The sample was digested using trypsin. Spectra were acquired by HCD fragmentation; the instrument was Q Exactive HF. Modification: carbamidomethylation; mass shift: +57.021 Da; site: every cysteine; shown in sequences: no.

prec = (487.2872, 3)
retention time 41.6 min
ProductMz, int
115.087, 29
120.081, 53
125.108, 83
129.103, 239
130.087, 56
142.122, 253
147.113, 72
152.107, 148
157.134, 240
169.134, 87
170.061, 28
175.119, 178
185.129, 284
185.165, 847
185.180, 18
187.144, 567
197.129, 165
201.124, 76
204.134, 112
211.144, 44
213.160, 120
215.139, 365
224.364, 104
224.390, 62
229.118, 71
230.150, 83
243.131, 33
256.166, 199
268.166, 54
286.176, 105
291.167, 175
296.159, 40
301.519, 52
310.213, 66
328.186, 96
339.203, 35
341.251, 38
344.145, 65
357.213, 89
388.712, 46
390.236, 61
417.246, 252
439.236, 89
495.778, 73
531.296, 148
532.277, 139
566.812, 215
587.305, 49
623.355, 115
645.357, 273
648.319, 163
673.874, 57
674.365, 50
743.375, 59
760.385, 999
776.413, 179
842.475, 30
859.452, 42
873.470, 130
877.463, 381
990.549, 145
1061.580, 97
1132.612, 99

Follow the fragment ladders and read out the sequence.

Neutral precursor mass: 1458.840 Da, from m/z 487.2872 at charge 3+.

Reading the y ions from the C-terminus, with water plus a proton (19.018) as the start:
y1 147.113: +128.095 = K
y2 204.134: +57.021 = G
y3 291.167: +87.033 = S
y4 390.236: +99.069 = V
y6 648.319: +258.083 = possibly E + E
y7 776.413: +128.094 = K
y8 877.463: +101.050 = T
y9 990.549: +113.086 = L/I
y10 1061.580: +71.031 = A
y11 1132.612: +71.032 = A
Remainder from the last y ion to MH+: 327.24 = a stretch of undetermined residues

Together the steps give <327.24>AALTK<258.083>VSGK, with each open stretch written as its mass. Read L as L or I.

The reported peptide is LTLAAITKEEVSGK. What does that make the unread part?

327.24 = LTL (calculated 327.216)
258.083 = EE (calculated 258.085)
Calculated mass 1458.829 Da; observed 1458.840 Da.

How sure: secure
Annotation: 129.103 is y1-H2O, 130.087 is y1-NH3, 147.113 is y1, 187.144 is a2, 197.129 is b2-H2O, 204.134 is y2, 215.139 is b2, 256.166 is int(LAA), 268.166 is int(TLA-H2O), 286.176 is int(TLA), 291.167 is y3, 310.213 is b3-H2O, 357.213 is int(TLAA), 388.712 is y7(2+), 390.236 is y4, 439.236 is y8(2+), 495.778 is y9(2+), 531.296 is y10(2+), 566.812 is y11(2+), 623.355 is y12(2+), 648.319 is y6, 673.874 is y13(2+), 776.413 is y7, 859.452 is y8-H2O, 877.463 is y8, 990.549 is y9, 1061.580 is y10, 1132.612 is y11
Another precursor seems to contribute: VIDIDLER, charge 2, m/z 486.77; its peaks: 175.119 is y1, 213.160 is b2, 328.186 is b3, 417.246 is y3, 532.277 is y4, 645.357 is y5, 760.385 is y6, 873.470 is y7